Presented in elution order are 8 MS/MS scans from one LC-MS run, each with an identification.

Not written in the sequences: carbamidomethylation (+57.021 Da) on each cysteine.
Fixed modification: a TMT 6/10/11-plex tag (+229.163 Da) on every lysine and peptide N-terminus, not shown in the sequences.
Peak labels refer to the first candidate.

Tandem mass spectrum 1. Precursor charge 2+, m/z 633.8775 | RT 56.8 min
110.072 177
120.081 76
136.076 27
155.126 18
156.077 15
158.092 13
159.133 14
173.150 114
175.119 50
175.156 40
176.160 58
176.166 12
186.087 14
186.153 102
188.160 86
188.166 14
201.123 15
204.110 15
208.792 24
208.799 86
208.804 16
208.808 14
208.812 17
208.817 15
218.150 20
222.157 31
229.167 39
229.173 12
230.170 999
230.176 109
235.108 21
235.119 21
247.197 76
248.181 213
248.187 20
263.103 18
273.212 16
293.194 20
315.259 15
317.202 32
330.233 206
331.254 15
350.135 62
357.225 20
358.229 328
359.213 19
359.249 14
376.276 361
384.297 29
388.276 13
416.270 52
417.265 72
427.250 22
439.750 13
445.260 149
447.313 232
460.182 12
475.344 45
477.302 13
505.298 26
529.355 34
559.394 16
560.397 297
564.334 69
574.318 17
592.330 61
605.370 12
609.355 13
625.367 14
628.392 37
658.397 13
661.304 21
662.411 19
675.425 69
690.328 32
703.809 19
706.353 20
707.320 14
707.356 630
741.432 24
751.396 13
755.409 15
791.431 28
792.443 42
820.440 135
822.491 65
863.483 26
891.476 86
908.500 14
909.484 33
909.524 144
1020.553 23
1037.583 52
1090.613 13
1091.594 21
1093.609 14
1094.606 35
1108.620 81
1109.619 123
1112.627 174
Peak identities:
y1 +K 376.276
y2 +A 447.313
y3 +L 560.397
y4 +D 675.425
y5 +F 822.491
y6 +S 909.524
b1 +Q 358.229
b2 +S 445.260
b3 +F 592.330
b4 +D 707.356
b5 +L 820.440
b6 +A 891.476
y1-NH3 359.249
y4-NH3 658.397
b2-H2O 427.250
b3-H2O 574.318
b4-NH3 690.328
a1 330.233
a2 417.265
a3 564.334
a5 792.443
a6 863.483
parent-NH3++ 625.367
int(SF) 235.108
int(FD) 263.103
int(SFD) 350.135
immonium F 120.081
whole tag 230.170
ID: QSFDLAK
Probability: 99%
Species: Homo sapiens

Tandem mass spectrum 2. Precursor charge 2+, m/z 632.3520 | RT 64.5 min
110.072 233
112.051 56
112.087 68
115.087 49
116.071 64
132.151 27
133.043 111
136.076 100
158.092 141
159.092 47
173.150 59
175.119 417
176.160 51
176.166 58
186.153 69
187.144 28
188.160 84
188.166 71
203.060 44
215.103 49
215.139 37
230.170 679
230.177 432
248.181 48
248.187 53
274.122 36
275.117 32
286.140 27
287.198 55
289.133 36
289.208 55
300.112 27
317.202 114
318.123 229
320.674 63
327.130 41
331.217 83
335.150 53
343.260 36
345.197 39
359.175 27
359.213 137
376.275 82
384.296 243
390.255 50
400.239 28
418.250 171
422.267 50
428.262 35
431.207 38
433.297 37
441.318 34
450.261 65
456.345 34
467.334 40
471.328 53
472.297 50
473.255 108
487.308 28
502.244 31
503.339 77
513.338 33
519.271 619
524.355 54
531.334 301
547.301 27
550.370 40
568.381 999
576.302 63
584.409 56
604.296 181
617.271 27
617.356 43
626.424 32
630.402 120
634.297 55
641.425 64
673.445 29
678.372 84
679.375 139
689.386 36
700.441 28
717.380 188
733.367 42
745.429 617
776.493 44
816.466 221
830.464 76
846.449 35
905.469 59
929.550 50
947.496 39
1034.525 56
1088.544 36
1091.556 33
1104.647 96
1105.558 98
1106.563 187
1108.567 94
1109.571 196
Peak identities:
y1 +R 175.119
y2 +C 335.150
y4 +AL 519.271
y5 +D 634.297
y6 +V 733.367
y7 +L 846.449
y8 +T 947.496
b1 +S 317.202
b2 +T 418.250
b3 +L 531.334
b4 +V 630.402
b5 +D 745.429
b6 +A 816.466
b7 +L 929.550
y1-NH3 158.092
y2-NH3 318.123
y3-NH3 431.207
y4-NH3 502.244
y5-NH3 617.271
b2-H2O 400.239
a1 289.208
a2 390.255
a3 503.339
int(VDA) 286.140
immonium R-NH3 112.087
immonium C(cam) 133.043
whole tag 230.170
ID: STLVDALCR
Probability: 99%
Species: Homo sapiens
Probably mixed in: ENMILQMR, charge 2, m/z 632.34; its peaks: b2 473.255, y4 547.301, b3 604.296, b4 717.380, b5 830.464, y7 905.469

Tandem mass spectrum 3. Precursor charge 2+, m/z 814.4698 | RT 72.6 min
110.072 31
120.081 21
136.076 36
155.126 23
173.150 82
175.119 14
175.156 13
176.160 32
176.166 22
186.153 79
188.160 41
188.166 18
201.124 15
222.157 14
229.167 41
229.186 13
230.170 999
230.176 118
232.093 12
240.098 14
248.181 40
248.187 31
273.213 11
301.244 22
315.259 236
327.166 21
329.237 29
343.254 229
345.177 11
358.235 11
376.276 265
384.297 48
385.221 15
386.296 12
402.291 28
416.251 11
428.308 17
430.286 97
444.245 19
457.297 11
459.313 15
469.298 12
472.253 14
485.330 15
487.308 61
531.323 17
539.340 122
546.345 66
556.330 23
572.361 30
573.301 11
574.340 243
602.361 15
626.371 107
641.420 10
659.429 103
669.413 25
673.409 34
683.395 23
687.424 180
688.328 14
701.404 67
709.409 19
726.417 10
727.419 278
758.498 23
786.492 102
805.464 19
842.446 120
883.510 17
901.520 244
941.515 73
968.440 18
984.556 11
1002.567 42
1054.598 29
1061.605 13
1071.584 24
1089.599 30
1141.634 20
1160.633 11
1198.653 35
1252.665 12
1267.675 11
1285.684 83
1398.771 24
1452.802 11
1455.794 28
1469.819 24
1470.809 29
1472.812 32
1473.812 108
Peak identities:
y1 +K 376.276
y2 +Y 539.340
y3 +S 626.371
y4 +T 727.419
y5 +D 842.446
y6 +V 941.515
y7 +L 1054.598
y8 +S 1141.634
y9 +G 1198.653
y10 +S 1285.684
b1 +I 343.254
b2 +S 430.286
b3 +G 487.308
b4 +S 574.340
b5 +L 687.424
b6 +V 786.492
b7 +D 901.520
b8 +T 1002.567
b9 +S 1089.599
b10 +Y 1252.665
y4-H2O 709.409
y10-H2O 1267.675
b3-H2O 469.298
b4-H2O 556.330
b5-H2O 669.413
b7-H2O 883.510
b8-H2O 984.556
b9-H2O 1071.584
a1 315.259
a2 402.291
a3 459.313
a4 546.345
a5 659.429
a6 758.498
a9 1061.605
parent-H2O++ 805.464
int(SL) 201.124
int(SGS) 232.093
int(SGSL) 345.177
immonium Y 136.076
whole tag 230.170
ID: ISGSLVDTSYK
Probability: 99%
Species: Homo sapiens

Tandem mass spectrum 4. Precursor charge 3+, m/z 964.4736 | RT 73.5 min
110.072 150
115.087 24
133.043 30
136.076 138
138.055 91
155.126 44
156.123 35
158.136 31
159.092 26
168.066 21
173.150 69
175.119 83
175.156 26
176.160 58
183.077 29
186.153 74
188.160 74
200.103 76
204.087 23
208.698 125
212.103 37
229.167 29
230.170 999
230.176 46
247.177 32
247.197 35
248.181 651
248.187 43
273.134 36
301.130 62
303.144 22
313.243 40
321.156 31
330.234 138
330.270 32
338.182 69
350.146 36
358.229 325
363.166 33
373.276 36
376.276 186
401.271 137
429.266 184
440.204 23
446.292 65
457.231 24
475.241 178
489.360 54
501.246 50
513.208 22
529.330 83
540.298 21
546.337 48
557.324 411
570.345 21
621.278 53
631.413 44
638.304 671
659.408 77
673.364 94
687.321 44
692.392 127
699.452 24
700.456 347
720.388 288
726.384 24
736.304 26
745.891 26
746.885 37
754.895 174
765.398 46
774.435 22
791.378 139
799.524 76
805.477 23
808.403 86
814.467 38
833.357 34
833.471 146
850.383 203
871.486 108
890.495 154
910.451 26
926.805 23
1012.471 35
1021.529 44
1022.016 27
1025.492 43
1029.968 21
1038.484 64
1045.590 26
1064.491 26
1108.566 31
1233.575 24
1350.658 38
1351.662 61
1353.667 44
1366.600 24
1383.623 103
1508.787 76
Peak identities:
y2 +RY 338.182
y3 +Y 501.246
y4 +H 638.304
y6 +PD 850.383
y9++ +PFK 726.384
y10 +G 1508.787
y10++ 754.895
y15++ 1029.968
b1 +Q 358.229
b2 +A 429.266
b3 +Q 557.324
b4 +Y 720.388
b5 +L 833.471
b6 +G 890.495
b7 +M 1021.529
b8 +S 1108.566
b10 +CD 1383.623
y2-NH3 321.156
y4-NH3 621.278
y5-NH3 736.304
y6-NH3 833.357
y10-H2O++ 745.891
b3-NH3 540.298
b10-NH3 1366.600
a1 330.234
a2 401.271
a3 529.330
a4 692.392
a5 805.477
int(AQ) 200.103
int(HY-CO) 273.134
int(HY) 301.130
int(PDH) 350.146
int(AQY) 363.166
int(HYR) 457.231
int(PDHY) 513.208
int(KPD) 570.345
int(GPFK) 659.408
int(PFKPD) 814.467
immonium H 110.072
immonium C(cam) 133.043
immonium Y 136.076
whole tag 230.170
ID: QAQYLGMSCDGPFKPDHYRY
Probability: 99%
Species: Homo sapiens

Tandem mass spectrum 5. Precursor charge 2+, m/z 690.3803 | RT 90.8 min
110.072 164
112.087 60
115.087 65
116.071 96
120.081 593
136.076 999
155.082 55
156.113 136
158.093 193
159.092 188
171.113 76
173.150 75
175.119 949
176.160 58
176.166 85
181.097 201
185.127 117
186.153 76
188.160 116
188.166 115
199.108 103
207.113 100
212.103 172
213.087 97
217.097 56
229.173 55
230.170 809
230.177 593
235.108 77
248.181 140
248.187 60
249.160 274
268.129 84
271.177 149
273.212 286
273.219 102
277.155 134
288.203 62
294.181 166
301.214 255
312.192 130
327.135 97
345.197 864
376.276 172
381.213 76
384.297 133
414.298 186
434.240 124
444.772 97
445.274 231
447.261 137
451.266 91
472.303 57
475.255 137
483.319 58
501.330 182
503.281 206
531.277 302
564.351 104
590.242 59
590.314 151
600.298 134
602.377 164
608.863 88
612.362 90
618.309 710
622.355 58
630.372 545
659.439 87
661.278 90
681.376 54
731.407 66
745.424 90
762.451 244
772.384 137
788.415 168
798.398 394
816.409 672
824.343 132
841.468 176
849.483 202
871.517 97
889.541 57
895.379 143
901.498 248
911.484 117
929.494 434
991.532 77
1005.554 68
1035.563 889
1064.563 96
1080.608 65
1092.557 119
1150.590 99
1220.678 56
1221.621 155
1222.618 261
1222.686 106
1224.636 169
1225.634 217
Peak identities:
y1 +R 175.119
y2 +I 288.203
y3 +Y 451.266
y4 +L 564.351
y6 +PT 762.451
y7 +S 849.483
y8 +W 1035.563
b1 +D 345.197
b2 +W 531.277
b3 +S 618.309
b5 +PT 816.409
b6 +L 929.494
b7 +Y 1092.557
y1-NH3 158.093
y2-NH3 271.177
y3-NH3 434.240
y6-NH3 745.424
b3-H2O 600.298
b5-H2O 798.398
b6-H2O 911.484
a2 503.281
a3 590.314
a5 788.415
a6 901.498
a7 1064.563
parent-H2O++ 681.376
int(PT-CO) 171.113
int(PT-H2O) 181.097
int(PT) 199.108
int(LY-CO) 249.160
int(LY) 277.155
int(PTL-H2O) 294.181
int(PTL) 312.192
int(PTLY) 475.255
immonium R-NH3 112.087
immonium Y 136.076
immonium W 159.092
whole tag 230.170
ID: DWSPTLYIR
Probability: 99%
Species: Homo sapiens

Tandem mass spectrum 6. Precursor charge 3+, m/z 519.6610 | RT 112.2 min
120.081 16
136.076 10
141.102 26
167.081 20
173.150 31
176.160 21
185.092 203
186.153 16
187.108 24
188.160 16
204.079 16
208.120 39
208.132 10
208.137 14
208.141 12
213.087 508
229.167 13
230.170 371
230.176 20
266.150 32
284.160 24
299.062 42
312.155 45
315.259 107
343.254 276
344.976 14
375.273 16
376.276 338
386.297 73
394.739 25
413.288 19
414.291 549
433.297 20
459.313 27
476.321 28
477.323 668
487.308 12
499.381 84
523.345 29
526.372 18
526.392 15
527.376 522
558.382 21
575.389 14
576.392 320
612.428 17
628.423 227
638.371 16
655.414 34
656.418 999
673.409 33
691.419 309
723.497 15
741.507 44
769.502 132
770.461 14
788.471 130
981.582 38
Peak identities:
y1 +K 376.276
y2 +T 477.323
y3 +V 576.392
y4 +D 691.419
y5 +P 788.471
y5++ 394.739
b1 +L 343.254
b2 +A 414.291
b3 +L 527.376
b4 +E 656.418
b5 +L 769.502
b7 +PD 981.582
y2-H2O 459.313
y3-H2O 558.382
y4-H2O 673.409
y5-H2O 770.461
a1 315.259
a2 386.297
a3 499.381
a4 628.423
a5 741.507
int(PD-CO) 185.092
int(PD) 213.087
int(PDV) 312.155
whole tag 230.170
ID: LALELPDVTK
Probability: 99%
Species: Homo sapiens

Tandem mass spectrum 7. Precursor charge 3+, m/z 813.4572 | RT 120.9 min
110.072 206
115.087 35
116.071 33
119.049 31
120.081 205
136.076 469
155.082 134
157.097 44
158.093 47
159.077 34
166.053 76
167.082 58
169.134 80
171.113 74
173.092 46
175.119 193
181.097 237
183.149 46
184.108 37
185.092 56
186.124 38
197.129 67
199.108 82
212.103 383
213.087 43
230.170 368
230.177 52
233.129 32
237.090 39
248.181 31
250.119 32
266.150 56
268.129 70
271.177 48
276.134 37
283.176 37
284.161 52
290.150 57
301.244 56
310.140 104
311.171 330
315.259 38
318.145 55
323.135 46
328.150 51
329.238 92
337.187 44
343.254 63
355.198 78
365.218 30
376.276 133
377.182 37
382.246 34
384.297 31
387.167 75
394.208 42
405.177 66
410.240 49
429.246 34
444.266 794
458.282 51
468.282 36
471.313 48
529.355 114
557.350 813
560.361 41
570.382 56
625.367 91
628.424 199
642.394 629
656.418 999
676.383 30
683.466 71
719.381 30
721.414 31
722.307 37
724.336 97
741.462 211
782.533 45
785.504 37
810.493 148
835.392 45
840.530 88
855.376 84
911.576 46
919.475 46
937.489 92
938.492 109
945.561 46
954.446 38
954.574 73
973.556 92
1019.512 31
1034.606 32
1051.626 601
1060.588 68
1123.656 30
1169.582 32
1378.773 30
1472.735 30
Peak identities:
y1 +R 175.119
y6 642.394
y7 +V 741.462
y8 +V 840.530
y9 +N 954.574
y10 +P 1051.626
y13 +PTE 1378.773
b1 +V 329.238
b2 +D 444.266
b3 +L 557.350
b4 +V 656.418
b6 +PG 810.493
b7 +Y 973.556
b8 +S 1060.588
y1-NH3 158.093
y2-NH3 271.177
y4-NH3 429.246
y6-NH3 625.367
y10-NH3 1034.606
a1 301.244
a3 529.355
a4 628.424
a7 945.561
int(PG) 155.082
int(SP-CO) 157.097
int(SA) 159.077
int(SP-H2O) 167.082
int(VP-CO) 169.134
int(PT-CO) 171.113
int(PT-H2O) 181.097
int(PN-CO) 184.108
int(SP) 185.092
int(VP) 197.129
int(PT) 199.108
int(PN) 212.103
int(PVS-H2O) 266.150
int(PVS) 284.161
int(PTE-H2O) 310.140
int(PNV) 311.171
int(PGY) 318.145
int(PTE) 328.150
int(PVSA) 355.198
int(PGYS) 405.177
int(PNVV) 410.240
int(PVSAL) 468.282
immonium Y 136.076
whole tag 230.170
ID: VDLVPGYSPTEPNVVPVSALR
Probability: 99%
Species: Homo sapiens

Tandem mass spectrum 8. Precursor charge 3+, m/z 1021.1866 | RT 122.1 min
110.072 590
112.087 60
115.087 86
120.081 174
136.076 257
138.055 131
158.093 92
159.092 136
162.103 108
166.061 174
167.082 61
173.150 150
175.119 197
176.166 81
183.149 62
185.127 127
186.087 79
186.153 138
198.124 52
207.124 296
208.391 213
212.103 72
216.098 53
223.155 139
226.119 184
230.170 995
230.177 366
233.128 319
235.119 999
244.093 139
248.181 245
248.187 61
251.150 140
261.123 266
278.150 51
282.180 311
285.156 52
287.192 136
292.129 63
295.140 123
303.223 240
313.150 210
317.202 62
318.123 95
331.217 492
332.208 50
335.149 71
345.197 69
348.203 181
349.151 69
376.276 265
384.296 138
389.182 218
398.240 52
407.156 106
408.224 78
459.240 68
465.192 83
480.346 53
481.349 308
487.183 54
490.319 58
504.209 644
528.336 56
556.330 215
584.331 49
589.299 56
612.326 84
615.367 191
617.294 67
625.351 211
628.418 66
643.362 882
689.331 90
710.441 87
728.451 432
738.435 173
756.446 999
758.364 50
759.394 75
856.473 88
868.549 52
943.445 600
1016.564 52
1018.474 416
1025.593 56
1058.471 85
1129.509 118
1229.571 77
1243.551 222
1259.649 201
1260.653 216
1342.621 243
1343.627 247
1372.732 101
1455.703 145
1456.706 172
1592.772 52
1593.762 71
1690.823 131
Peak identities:
y1 +R 175.119
y2 +C 335.149
y5 +YLF 758.364
y7 +GQ 943.445
y8 +D 1058.471
y9 +A 1129.509
y10 +N 1243.551
y11 +V 1342.621
y12 +L 1455.703
y13 +H 1592.772
b1 +T 331.217
b3 +PQ 556.330
b4 +S 643.362
b5 +I 756.446
b7 +PY 1016.564
b9 +QD 1259.649
b10 +L 1372.732
y1-NH3 158.093
y2-NH3 318.123
y3-NH3 465.192
b4-H2O 625.351
b5-H2O 738.435
a1 303.223
a3 528.336
a4 615.367
a5 728.451
int(ADG) 244.093
int(VNA) 285.156
int(PQS-H2O) 295.140
int(PQS) 313.150
int(LPH) 348.203
int(GQY) 349.151
int(PYQ) 389.182
int(LVNA) 398.240
int(YQD) 407.156
int(PYQD) 504.209
int(PYQDL) 617.294
immonium H 110.072
immonium R-NH3 112.087
immonium F 120.081
immonium Y 136.076
whole tag 230.170
b9 13C 1260.653
y11 13C 1343.627
y12 13C 1456.706
y13 13C 1593.762
ID: TPQSIPYQDLPHLVNADGQYLFCR
Probability: 99%
Species: Homo sapiens

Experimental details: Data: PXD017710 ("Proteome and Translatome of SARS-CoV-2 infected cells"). Origin (species): Homo sapiens. Conditions of this sample: run type: fraction series; material: cells; fraction: 5. The peptides result from digestion with trypsin. Spectra from Q Exactive HF, fragmentation method HCD.